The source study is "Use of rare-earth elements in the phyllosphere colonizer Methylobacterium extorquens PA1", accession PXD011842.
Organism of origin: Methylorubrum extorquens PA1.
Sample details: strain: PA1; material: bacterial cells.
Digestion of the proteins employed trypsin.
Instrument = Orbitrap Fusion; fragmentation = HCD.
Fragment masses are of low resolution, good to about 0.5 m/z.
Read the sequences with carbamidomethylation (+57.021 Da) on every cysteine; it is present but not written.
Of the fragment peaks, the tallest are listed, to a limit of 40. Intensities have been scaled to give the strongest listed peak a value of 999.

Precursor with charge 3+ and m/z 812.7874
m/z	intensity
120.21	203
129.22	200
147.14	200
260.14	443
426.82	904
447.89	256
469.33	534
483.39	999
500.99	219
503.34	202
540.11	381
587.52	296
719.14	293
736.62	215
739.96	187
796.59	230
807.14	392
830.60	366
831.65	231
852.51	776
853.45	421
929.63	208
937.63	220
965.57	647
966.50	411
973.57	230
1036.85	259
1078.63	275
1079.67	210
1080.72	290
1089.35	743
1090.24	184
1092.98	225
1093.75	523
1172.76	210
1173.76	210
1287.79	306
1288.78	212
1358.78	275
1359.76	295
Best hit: APVRDAAGNILADGDAVTLIKDLK [0.90]
Precursor mass error: +0.8 ppm; Matched intensity: 72%; Bonds covered: 11 of 23; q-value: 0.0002; Residues whose order the peaks leave open: A1-N9, G14-D15, T18-I20, K21-D22
Marked peaks:
* 129.22 = y1-H2O
* 147.14 = y1
* 260.14 = y2
* 426.82 = b9^2
* 483.39 = b10^2
* 500.99 = y9^2
* 503.34 = y4
* 540.11 = b11^2
* 719.14 = b15^2
* 736.62 = y14^2
* 807.14 = precursor-H2O^3
* 830.60 = y7
* 831.65 = y7 iso1
* 852.51 = b9
* 853.45 = b9 iso1
* 929.63 = y8
* 937.63 = a10
* 965.57 = b10
* 966.50 = b10 iso1
* 1078.63 = b11
* 1079.67 = b11 iso1
* 1089.35 = b22^2
* 1172.76 = y11
* 1287.79 = y12
* 1288.78 = y12 iso1
* 1358.78 = y13